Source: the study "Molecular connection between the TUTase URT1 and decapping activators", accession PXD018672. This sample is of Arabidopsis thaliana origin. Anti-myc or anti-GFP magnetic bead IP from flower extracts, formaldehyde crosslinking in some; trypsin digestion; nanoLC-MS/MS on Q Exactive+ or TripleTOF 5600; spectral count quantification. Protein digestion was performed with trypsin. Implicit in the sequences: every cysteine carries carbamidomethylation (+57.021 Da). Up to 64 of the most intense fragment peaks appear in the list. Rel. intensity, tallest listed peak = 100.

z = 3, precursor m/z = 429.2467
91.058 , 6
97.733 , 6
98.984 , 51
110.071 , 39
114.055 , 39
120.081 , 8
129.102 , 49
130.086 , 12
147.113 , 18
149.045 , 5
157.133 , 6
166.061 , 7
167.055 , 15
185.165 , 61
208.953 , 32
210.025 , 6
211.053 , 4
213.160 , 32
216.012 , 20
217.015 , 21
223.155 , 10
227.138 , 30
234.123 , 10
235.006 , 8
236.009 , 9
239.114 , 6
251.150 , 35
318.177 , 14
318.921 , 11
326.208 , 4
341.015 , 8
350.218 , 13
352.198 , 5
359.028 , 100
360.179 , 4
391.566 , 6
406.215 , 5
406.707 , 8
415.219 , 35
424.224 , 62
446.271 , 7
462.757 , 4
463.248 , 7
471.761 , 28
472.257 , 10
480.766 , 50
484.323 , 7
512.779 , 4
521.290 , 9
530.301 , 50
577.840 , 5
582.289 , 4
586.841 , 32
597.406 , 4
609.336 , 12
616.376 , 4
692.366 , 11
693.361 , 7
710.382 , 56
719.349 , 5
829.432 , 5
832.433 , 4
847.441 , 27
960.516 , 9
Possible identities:
1. [+42.0106]-ALVLHTYKGNK [50%]
2. [+42.0106]-ALVIHTYKGNK [50%]
The sequence fits with Ile and with Leu.
Ion assignments (top candidate): 147.11 (y1); 318.18 (y3); 446.27 (y4); 609.34 (y5); 710.38 (y6); 847.44 (y7); 424.22 (y7 2+); 960.52 (y8); 480.77 (y8 2+); 530.30 (y9 2+); 586.84 (y10 2+); 391.57 (y10 3+); 114.06 (b1); 227.14 (b2); 326.21 (b3); 129.10 (y1-H2O); 130.09 (y1-NH3); 692.37 (y6-H2O); 693.36 (y6-NH3); 829.43 (y7-H2O); 415.22 (y7-H2O 2+); 471.76 (y8-H2O 2+); 472.26 (y8-NH3 2+); 521.29 (y9-H2O 2+); 577.84 (y10-H2O 2+); 185.17 (internal-LV-CO); 213.16 (internal-LV); 223.16 (internal-LH-CO); 239.11 (internal-HT); 251.15 (internal-LH); 350.22 (internal-VLH); 352.20 (internal-LHT); 110.07 (immonium H)